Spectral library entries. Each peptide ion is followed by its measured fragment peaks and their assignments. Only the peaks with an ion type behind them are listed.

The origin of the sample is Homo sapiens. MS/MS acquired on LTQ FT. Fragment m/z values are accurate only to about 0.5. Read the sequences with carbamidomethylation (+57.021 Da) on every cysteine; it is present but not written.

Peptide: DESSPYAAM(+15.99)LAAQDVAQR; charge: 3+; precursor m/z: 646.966
303.2; 17.4% <y2>
374.3; 38.3% <y3>
401.3; 14.1% <b4-18>
559.8; 15.9% <y10^2+>
577.0; 21.4% <b11^2+>
588.3; 25.1% <y5>
733.8; 15.7% <b14^2+>
761.1; 82.3% <y14^2+>
783.5; 33.7% <b15^2+>
787.5; 31.6% <y7>
804.7; 22.5% <y15^2+>
821.4; 15.6% <b8>
848.2; 100.0% <y16^2+>
882.9; 15.4% <b17^2+>
Est. probability: 99%